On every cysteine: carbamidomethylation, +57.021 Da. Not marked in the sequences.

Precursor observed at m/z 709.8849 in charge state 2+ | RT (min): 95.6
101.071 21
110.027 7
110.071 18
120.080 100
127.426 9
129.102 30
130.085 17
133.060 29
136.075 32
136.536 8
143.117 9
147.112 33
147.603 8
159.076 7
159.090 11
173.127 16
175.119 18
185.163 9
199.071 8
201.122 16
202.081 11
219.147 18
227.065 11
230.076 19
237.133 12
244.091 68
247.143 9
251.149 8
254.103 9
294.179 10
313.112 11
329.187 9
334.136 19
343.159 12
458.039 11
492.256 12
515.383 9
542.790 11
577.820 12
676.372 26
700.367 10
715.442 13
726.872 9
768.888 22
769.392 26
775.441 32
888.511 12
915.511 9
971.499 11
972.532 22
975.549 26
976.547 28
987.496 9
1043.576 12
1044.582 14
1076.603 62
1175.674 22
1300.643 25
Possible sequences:
* DQVTSLVAIYGPR (0.50)
* DQVTSLVALYGPR (0.50)
Precursor neutral mass: 1417.755 Da
Labelled peaks for the first candidate: {"101.071": "imm. Q", "136.075": "imm. Y", "175.119": "y1", "227.065": "b2-17", "244.091": "b2", "329.187": "y3", "343.159": "b3", "492.256": "y4", "676.372": "y6", "775.441": "y7", "975.549": "y9", "976.547": "y9 isotope", "1076.603": "y10", "1175.674": "y11"}

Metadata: Conditions of this sample: organism: bacterioplankton community (unclassified bacteria); material: seawater, 0.2-3 µm filter fraction (free-living bacteria); setting: coastal North Sea, 1 m depth, spring phytoplankton bloom; time: sampling day 7; time of day: 9 pm (late); fraction: gel slice 19. The digesting enzyme was trypsin. Spectra were acquired by HCD fragmentation; the instrument was Q Exactive.